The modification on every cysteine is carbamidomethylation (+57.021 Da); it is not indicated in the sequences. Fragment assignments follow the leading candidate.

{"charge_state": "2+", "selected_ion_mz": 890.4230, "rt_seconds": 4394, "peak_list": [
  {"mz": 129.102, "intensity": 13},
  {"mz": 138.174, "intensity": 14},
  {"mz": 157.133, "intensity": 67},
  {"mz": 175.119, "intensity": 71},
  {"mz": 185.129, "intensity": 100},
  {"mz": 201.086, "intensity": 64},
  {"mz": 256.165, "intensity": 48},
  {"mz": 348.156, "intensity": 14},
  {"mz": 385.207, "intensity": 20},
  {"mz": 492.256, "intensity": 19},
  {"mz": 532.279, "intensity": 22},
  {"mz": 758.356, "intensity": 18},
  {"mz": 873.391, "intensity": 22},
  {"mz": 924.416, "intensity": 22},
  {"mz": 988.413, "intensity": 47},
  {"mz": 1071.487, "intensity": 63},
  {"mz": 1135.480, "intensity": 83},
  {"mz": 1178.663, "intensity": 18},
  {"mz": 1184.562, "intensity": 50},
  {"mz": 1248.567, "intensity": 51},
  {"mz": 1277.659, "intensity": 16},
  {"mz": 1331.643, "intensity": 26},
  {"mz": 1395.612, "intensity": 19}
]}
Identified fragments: 157.133 [a2]; 175.119 [y1]; 185.129 [b2]; 201.086 [int(AE)]; 256.165 [b3]; 348.156 [int(AEF)]; 385.207 [b4]; 492.256 [y4]; 532.279 [b5]; 758.356 [y6]; 873.391 [y7]; 924.416 [y8-64]; 988.413 [y8]; 1071.487 [y9-64]; 1135.480 [y9]; 1184.562 [y10-64]; 1248.567 [y10]; 1331.643 [y11-64]; 1395.612 [y11]
Call: ALAEFLFDDEHAM[+15.9949]VR [0.99]
Theoretical neutral mass: 1778.8298 Da; Precursor mass error: +0.9 ppm; Bond coverage: 10 of 14; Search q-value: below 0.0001; Order taken from the database: A1-L2, E10-H11, A12-V14

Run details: The sample was taken from Microbacterium sp. Sample details: strain: HG3. Peptides were produced with trypsin as the protease. Spectrometer: Q Exactive HF.